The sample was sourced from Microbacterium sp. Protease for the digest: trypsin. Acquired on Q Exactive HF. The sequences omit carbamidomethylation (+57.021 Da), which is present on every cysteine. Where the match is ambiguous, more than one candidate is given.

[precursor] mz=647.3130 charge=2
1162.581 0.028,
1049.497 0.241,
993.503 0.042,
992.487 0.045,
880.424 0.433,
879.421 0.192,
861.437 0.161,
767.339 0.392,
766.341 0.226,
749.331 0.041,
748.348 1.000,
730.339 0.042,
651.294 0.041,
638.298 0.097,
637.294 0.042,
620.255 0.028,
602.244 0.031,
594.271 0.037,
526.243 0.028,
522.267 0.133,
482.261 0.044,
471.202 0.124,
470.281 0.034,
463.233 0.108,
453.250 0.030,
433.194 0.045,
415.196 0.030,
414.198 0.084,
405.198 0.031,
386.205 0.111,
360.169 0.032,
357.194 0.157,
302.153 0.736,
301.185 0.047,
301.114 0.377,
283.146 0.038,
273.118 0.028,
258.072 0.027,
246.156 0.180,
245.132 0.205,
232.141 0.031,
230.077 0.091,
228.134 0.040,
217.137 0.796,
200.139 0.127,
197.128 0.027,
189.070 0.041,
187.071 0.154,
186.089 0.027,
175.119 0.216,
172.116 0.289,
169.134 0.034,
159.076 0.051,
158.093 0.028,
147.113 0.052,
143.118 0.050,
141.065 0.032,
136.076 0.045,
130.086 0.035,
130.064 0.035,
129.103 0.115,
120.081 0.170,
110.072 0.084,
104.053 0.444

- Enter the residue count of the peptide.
  It contains 12 residues.

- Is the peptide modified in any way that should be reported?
  No modification to report.

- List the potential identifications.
  - MLGMLPGMGQMK	99%

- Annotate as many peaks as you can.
    147.113 y1
  463.233 y4
  594.271 y5
  651.294 y6
  748.348 y7
  861.437 y8
  1049.497 y10
  1162.581 y11
  245.132 b2
  302.153 b3
  433.194 b4
  129.103 y1-H2O
  130.086 y1-NH3
  217.137 a2
  405.198 a4
  158.093 int GQ-CO
  186.089 int GQ
  189.070 int GM
  471.202 int PGMGQ
  602.244 int PGMGQM
  104.053 imm M
Probably co-isolated: ADNLIEDFEAR (2+, m/z 646.81): y1 175.119, b2 187.071, y2 246.156, b3 301.114, b4 414.198, y4 522.267, y5 637.294, y6 766.341, y7 879.421